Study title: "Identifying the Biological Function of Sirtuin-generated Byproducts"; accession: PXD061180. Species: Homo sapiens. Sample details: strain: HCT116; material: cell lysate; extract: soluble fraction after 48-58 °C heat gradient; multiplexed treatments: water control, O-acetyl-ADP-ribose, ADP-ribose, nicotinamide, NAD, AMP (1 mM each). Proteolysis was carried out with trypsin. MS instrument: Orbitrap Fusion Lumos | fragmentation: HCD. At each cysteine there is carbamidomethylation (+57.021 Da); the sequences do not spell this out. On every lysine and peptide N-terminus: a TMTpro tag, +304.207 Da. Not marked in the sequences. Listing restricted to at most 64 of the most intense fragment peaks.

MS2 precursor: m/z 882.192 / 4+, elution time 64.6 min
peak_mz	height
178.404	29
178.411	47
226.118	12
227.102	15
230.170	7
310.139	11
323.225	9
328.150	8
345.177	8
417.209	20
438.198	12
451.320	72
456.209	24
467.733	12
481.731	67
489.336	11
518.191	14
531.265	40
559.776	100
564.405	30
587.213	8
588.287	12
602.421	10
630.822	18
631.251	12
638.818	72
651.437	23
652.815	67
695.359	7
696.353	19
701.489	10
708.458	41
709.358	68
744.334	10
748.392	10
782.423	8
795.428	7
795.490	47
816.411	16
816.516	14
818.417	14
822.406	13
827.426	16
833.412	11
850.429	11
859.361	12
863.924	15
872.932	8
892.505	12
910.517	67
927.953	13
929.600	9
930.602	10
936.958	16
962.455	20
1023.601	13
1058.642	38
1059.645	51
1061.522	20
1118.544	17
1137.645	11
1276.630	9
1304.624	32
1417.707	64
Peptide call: FEDHEVGWLPETQPQGSM[Oxidation]NLDSGSLK, very strong
Modifications: oxidation on M18; Elemental formula: C142[13C]14H239N35[15N]4O51S; Bond coverage: 18 of 25; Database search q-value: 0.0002; Protein match: Protein Shroom1 (SHROOM1, Q2M3G4); Position in protein: 268-293
Assignments:
- 226.118: int(QP)
- 227.102: int(PE)
- 310.139: int(PET-H2O)
- 328.150: int(PET)
- 345.177: int(SGSL)
- 417.209: b4++
- 451.320: y1
- 456.209: int(PETQ)
- 481.731: b5++
- 531.265: b6++
- 559.776: b7++
- 564.405: y2
- 631.251: int(PQGSM[Oxidation]N)
- 651.437: y3
- 652.815: b8++
- 696.353: b3
- 708.458: y4
- 709.358: b9++
- 795.428: y13-CH4SO++
- 795.490: y5
- 818.417: y13-H2O++
- 822.406: b11++
- 827.426: y13++
- 833.412: b4
- 863.924: b12-H2O++
- 872.932: b12++
- 892.505: y6-H2O
- 910.517: y6
- 927.953: b13-H2O++
- 936.958: b13++
- 962.455: b5
- 1023.601: y7
- 1061.522: b6
- 1118.544: b7
- 1137.645: y8
- 1276.630: a8
- 1304.624: b8
- 1417.707: b9